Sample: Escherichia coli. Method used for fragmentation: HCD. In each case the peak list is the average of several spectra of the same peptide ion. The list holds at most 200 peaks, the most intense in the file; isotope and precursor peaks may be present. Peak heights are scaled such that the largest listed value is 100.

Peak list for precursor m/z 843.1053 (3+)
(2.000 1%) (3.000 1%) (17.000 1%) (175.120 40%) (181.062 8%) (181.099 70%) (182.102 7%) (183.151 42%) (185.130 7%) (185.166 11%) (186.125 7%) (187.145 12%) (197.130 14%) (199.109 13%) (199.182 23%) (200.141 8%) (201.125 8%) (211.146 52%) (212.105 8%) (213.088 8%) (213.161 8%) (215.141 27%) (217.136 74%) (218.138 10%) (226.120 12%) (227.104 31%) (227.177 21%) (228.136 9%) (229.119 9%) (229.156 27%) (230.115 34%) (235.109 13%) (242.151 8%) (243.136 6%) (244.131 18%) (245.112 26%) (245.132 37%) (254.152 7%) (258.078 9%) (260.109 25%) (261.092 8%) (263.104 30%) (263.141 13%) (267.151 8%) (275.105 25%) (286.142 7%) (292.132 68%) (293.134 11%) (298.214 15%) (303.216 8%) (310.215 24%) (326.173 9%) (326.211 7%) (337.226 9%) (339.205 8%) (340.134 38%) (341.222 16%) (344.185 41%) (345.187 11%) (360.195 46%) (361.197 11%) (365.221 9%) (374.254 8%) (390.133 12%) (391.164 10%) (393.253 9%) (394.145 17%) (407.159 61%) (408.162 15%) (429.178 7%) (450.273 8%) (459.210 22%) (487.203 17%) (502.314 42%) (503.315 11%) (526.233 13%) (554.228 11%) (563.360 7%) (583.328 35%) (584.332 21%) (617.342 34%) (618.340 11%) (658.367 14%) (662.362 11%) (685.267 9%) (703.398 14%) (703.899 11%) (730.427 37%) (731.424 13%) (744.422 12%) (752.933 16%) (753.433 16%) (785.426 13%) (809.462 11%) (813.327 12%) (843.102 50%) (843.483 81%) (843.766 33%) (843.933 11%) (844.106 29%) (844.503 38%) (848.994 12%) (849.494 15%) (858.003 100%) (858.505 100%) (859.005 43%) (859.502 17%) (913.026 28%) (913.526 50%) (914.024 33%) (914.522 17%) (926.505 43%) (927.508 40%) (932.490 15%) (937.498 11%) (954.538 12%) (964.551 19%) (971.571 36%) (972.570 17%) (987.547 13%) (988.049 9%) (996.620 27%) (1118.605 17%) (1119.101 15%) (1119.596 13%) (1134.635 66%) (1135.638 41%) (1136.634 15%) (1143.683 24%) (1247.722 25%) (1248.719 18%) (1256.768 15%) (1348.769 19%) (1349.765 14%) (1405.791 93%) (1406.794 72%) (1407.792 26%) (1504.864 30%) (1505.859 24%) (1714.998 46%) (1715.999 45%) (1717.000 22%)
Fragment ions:
ion	m/z
y1 +R	175.120
y2 +K	303.216
y3 +A	374.254
y4 +Q	502.314
y5 +D	617.342
y6 +I	730.427
y8 +QL	971.571
y9 +Y	1134.635
y10 +L	1247.722
y11 +T	1348.769
y12 +G	1405.791
y12^2	703.398
y13 +V	1504.864
y13^2	752.933
y15 +PL	1714.998
y15^2	858.003
y17^2 +MQ	987.547
y19^2 +DF	1118.605
b2 +YQ	292.132
b3 +D	407.159
b4 +F	554.228
b5 +M	685.267
b6 +Q	813.327
y8-NH3	954.538
y13-NH3^2	744.422
y15-H2O^2	848.994
y15-NH3^2	849.494
y16-H2O^2	913.026
y16-NH3^2	913.526
b2-NH3	275.105
b3-NH3	390.133
a4	526.233
precursor^3	843.102
PL-CO internal	183.151
LV-CO internal	185.166
TL-CO internal	187.145
TL-H2O internal	197.130
LI-CO internal	199.182
AK internal	200.141
ID-CO internal	201.125
PL internal	211.146
LV internal	213.161
TL internal	215.141
QP internal	226.120
LI internal	227.177
ID internal	229.119
DF-CO internal	235.109
QL internal	242.151
MQ internal	260.109
DF internal	263.104
PLV internal	310.215
QPL internal	339.205
QDF internal	391.164
DFM internal	394.145
b2 isotope	293.134
b3 isotope	408.162
y4 isotope	503.315
y5 isotope	618.340
y12^2 isotope	703.899
y6 isotope	731.424
y13^2 isotope	753.433
y15^2 isotope	858.505
y15^2 2nd isotope	859.005
y15^2 3rd isotope	859.502
y16-NH3^2 isotope	914.024
y16-NH3^2 2nd isotope	914.522
y8 isotope	972.570
y17^2 isotope	988.049
y19^2 isotope	1119.101
y19^2 2nd isotope	1119.596
y9 isotope	1135.638
y9 2nd isotope	1136.634
y10 isotope	1248.719
y11 isotope	1349.765
y12 isotope	1406.794
y12 2nd isotope	1407.792
y13 isotope	1505.859
y15 isotope	1715.999
y15 2nd isotope	1717.000
Hits: {"YQDFMQPLVGTLYQLIDQAKR": 0.99}
Mods: none
Matched intensity: 62%
Protein match: DNA topoisomerase 3 (topB, P14294)
Residues: 588-608
Order taken from the database: Y1-Q2, P7-L8, Q14-L15